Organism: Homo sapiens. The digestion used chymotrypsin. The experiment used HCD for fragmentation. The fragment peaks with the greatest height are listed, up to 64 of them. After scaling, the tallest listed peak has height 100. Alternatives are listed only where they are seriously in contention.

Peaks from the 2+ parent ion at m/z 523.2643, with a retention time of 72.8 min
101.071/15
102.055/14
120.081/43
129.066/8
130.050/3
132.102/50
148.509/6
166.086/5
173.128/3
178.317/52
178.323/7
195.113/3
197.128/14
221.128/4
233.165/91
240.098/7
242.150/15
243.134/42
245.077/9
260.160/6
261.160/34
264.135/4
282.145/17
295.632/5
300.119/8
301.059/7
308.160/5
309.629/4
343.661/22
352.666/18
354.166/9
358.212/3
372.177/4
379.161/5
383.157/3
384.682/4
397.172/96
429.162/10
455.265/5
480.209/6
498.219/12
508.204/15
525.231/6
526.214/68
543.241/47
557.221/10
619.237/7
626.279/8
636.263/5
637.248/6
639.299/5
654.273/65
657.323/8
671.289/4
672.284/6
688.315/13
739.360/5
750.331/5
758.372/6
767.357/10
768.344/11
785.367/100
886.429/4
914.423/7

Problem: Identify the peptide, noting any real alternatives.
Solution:
  IFPPSDEQL [99%]

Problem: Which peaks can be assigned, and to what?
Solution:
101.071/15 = Imm-Q
102.055/14 = Imm-E
120.081/43 = Imm-F
129.066/8 = n/a
130.050/3 = n/a
132.102/50 = y1
148.509/6 = n/a
166.086/5 = n/a
173.128/3 = n/a
178.317/52 = n/a
178.323/7 = n/a
195.113/3 = n/a
197.128/14 = n/a
221.128/4 = n/a
233.165/91 = a2
240.098/7 = n/a
242.150/15 = y2-H2O
243.134/42 = y2-NH3
245.077/9 = n/a
260.160/6 = y2
261.160/34 = b2
264.135/4 = internal PPS-H2O
282.145/17 = internal PPS
295.632/5 = n/a
300.119/8 = internal PSD
301.059/7 = n/a
308.160/5 = n/a
309.629/4 = n/a
343.661/22 = n/a
352.666/18 = n/a
354.166/9 = n/a
358.212/3 = b3
372.177/4 = y3-NH3
379.161/5 = n/a
383.157/3 = n/a
384.682/4 = n/a
397.172/96 = internal PPSD
429.162/10 = internal PSDE
455.265/5 = b4
480.209/6 = n/a
498.219/12 = n/a
508.204/15 = n/a
525.231/6 = n/a
526.214/68 = internal PPSDE
543.241/47 = n/a
557.221/10 = internal PSDEQ
619.237/7 = n/a
626.279/8 = n/a
636.263/5 = n/a
637.248/6 = n/a
639.299/5 = n/a
654.273/65 = internal PPSDEQ
657.323/8 = b6
671.289/4 = y6-NH3
672.284/6 = n/a
688.315/13 = y6
739.360/5 = n/a
750.331/5 = n/a
758.372/6 = n/a
767.357/10 = y7-H2O
768.344/11 = n/a
785.367/100 = y7
886.429/4 = a8
914.423/7 = b8

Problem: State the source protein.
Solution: Immunoglobulin kappa constant (IGKC, P01834), residues 10 to 18 (shared; other genes: 1).